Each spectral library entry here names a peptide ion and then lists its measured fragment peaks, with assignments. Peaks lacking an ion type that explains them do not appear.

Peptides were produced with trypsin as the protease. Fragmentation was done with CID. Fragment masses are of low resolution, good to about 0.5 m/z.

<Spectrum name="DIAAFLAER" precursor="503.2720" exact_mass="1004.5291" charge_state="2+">
<moz>201.10 229.03 300.09 304.12 371.08 375.13 445.81 488.31 518.19 631.23 632.11 635.28 636.32 702.19 706.35 777.33 778.41</moz>
<h>0.45 0.37 0.23 0.27 0.53 0.41 0.19 0.52 0.17 0.51 0.24 0.56 0.27 0.19 0.31 1.00 0.49</h>
<label>"a2" "b2" "b3" "y2" "b4" "y3" "y8²⁺" "y4" "b5" "b6" "b6 isotope" "y5" "y5 isotope" "b7" "y6" "y7" "y7 isotope"</label>
</Spectrum>
Assignment confidence: 0.99

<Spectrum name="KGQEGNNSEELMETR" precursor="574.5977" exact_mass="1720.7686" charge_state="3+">
<moz>276.11 325.24 405.23 406.15 408.37 463.85 472.89 536.21 537.31 593.92 649.20 659.75 723.90 774.74 778.33 907.42 944.29</moz>
<h>0.24 0.11 0.49 0.12 0.16 0.27 0.30 0.94 1.00 0.99 0.35 0.38 0.21 0.14 0.21 0.22 0.13</h>
<label>"y2" "y5²⁺" "y3" "y3 isotope" "b8²⁺" "b9-H2O²⁺" "b9²⁺" "y4" "b10²⁺" "b11²⁺" "y5" "b12²⁺" "b13²⁺" "b14²⁺" "y6" "y7" "b9"</label>
</Spectrum>
Assignment confidence: 0.99

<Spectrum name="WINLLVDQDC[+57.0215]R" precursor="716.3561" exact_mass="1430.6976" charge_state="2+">
<moz>272.11 300.17 335.07 414.12 527.11 578.18 640.35 641.28 693.14 694.21 707.41 739.33 792.20 793.18 905.22 906.28 1132.40</moz>
<h>0.27 0.28 0.26 0.29 0.29 0.21 0.52 0.25 0.95 0.56 0.22 0.44 1.00 0.47 0.49 0.35 0.42</h>
<label>"a2" "b2" "y2" "b3" "b4" "y4" "b5" "b5 isotope" "y5" "y5 isotope" "parent-H2O²⁺" "b6" "y6" "y6 isotope" "y7" "y7 isotope" "y9"</label>
</Spectrum>
Assignment confidence: 0.99

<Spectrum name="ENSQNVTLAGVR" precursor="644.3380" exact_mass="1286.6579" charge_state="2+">
<moz>331.25 402.32 403.25 515.25 522.88 555.17 573.15 616.35 635.00 654.20 672.20 715.29 829.43</moz>
<h>0.44 0.52 0.13 0.21 0.12 0.15 0.14 1.00 0.36 0.58 0.13 0.21 0.16</h>
<label>"y3 or b3" "y4" "y4 isotope" "y5" "y10²⁺" "b5-H2O" "b5" "y6" "parent-H2O²⁺" "b6-H2O" "b6" "y7" "y8"</label>
</Spectrum>
Assignment confidence: 0.99

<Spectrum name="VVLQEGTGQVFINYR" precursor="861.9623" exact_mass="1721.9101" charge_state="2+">
<moz>452.12 565.19 706.48 709.20 712.28 713.28 766.31 811.27 853.22 912.43 996.41 1011.45 1012.42 1154.44 1158.49 1159.46 1271.55</moz>
<h>0.79 0.57 0.29 0.27 0.88 0.45 0.65 0.37 1.00 0.31 0.42 0.37 0.26 0.30 0.55 0.28 0.28</h>
<label>"y3" "y4" "y12²⁺" "b7-H2O" "y5" "y5 isotope" "b8-H2O" "y6" "parent-H2O²⁺" "b9" "y8" "b10" "b10 isotope" "y10" "b11" "b11 isotope" "b12"</label>
</Spectrum>
Assignment confidence: 0.99